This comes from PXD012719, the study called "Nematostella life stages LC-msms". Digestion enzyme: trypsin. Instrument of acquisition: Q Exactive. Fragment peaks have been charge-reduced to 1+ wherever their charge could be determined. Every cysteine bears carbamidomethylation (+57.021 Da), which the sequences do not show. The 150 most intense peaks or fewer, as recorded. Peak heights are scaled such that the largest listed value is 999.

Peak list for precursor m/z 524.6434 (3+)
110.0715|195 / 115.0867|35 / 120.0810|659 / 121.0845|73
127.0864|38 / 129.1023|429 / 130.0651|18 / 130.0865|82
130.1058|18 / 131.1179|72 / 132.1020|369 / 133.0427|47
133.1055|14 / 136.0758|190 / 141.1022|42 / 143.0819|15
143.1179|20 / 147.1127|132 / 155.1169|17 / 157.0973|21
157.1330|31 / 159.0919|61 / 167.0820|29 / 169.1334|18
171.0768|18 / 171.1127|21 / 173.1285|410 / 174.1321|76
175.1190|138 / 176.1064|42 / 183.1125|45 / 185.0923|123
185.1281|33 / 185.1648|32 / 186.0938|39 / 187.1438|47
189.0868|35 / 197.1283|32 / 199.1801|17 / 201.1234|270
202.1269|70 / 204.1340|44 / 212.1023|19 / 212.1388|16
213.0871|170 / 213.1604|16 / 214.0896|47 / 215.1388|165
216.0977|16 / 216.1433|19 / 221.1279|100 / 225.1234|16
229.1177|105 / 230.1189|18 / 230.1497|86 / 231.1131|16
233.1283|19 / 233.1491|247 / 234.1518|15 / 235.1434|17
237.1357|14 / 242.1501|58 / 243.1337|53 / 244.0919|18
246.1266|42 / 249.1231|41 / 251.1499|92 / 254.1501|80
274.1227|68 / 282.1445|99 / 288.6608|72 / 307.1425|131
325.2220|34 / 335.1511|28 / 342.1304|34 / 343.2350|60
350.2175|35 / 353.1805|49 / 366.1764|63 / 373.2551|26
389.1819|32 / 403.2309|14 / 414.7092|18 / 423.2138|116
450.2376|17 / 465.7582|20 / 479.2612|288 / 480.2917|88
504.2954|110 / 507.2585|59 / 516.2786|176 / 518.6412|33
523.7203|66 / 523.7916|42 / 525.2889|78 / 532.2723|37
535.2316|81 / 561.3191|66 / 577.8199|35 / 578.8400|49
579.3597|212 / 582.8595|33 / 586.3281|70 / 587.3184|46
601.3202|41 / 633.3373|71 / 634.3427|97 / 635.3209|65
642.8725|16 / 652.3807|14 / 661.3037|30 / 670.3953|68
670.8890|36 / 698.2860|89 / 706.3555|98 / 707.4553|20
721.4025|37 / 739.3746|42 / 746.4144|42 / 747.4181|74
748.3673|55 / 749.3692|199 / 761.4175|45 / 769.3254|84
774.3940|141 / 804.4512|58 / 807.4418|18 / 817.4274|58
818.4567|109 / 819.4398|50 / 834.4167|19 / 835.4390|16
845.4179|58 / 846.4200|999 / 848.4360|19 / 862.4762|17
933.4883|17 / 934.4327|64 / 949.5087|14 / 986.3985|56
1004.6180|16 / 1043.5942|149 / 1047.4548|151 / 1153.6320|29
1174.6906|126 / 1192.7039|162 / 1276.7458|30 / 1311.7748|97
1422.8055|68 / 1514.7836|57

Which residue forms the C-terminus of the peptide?
Leucine or isoleucine (L/I).

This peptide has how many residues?
Peptide length = 14 residues.

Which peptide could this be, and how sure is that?
TKLHVKPSISTFTL
Confidence in the match: 99%
Other possibilities: none

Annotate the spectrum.
110.0715 → imm(H)
120.0810 → imm(F)
121.0845 → imm(F) M+1
132.1020 → y_1
133.1055 → y_1 M+1
212.1388 → b_2-H2O
215.1388 → y_2-H2O
216.1433 → y_2-H2O M+1
230.1497 → b_2
233.1491 → y_2
234.1518 → y_2 M+1
325.2220 → b_3-H2O
343.2350 → b_3
350.2175 → int(LHV)
480.2917 → b_4
518.6412 → precursor-H2O+++
579.3597 → b_5
670.3953 → b_12++
707.4553 → b_6
1004.6180 → b_9
1174.6906 → b_11-H2O
1192.7039 → b_11
1422.8055 → b_13-H2O